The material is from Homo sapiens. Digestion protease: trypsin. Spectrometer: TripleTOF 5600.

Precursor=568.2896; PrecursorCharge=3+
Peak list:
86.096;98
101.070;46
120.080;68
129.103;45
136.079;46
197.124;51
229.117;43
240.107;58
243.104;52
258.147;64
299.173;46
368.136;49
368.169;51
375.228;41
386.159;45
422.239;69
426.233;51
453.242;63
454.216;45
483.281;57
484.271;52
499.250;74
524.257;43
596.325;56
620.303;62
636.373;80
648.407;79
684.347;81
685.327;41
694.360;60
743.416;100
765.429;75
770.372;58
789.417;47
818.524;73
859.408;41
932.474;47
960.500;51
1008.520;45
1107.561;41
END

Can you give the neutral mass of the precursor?
With 1.00728 as the proton mass, (m/z − 1.00728) × 3 = 1701.847 Da.

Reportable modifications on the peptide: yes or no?
No modifications to list.

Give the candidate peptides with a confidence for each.
EQQLPVNEETLFQK
Conf.: 0.99

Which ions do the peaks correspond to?
m/z 86.096: imm. L/I
m/z 101.070: imm. Q
m/z 120.080: imm. F
m/z 129.103: y1-H2O
m/z 258.147: y2-NH3
m/z 386.159: b3
m/z 422.239: y3
m/z 499.250: b4
m/z 636.373: y5
m/z 765.429: y6
m/z 1008.520: y8
m/z 1107.561: y9

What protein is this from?
Pogo transposable element with ZNF domain (POGZ, Q7Z3K3), residues 1040 to 1053.